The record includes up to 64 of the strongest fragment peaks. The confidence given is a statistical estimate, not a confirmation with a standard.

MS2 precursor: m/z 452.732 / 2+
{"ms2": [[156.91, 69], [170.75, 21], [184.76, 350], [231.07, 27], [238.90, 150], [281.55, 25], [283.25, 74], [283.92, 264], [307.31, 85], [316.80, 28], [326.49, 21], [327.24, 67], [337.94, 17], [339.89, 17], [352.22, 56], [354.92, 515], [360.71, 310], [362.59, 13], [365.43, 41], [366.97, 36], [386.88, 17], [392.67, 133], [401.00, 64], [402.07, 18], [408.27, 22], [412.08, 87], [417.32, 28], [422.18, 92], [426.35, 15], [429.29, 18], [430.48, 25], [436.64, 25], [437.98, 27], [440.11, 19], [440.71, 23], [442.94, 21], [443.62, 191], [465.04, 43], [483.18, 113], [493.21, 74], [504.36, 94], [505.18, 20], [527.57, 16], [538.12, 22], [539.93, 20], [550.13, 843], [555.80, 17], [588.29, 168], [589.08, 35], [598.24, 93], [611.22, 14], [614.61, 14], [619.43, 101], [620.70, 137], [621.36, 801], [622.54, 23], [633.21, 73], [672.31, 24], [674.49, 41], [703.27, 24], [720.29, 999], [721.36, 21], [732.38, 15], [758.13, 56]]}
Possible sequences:
#1 ALVAGADC[Carbamidomethyl]K (prob. 0.99)
PTMs: carbamidomethylation on C8
Elemental formula: C37H65N11O13S
Theoretical neutral mass: 903.4484 Da
Intensity explained: 73%
Organism: Akkermansia muciniphila
Observed mass: 903.449 Da
Labelled peaks: a(2) (156.91); b(2) (184.76); b(3) (283.92); y(2) (307.31); b(4) (354.92); y(7)++ (360.71); b(5) (412.08); y(3) (422.18); prec-H2O++ (443.62); b(6) (483.18); y(4) (493.21); y(5) (550.13); b(7) (598.24); y(6) (621.36); y(6) iso1 (622.54); y(7)-NH3 (703.27); y(7) (720.29); y(7) iso1 (721.36); b(8) (758.13)

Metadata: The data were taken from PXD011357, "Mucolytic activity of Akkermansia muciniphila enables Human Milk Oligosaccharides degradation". Sample organism: Akkermansia muciniphila ATCC BAA-835. Recorded for this sample: strain: Muc T (ATCC BAA-835); material: cells; genotype: wild type; medium: basal medium with 0.5% purified mucin; time: 15 h. Proteins were digested with trypsin. Spectra were recorded on LTQ Orbitrap using CID fragmentation. Fragment m/z values are accurate only to about 0.5.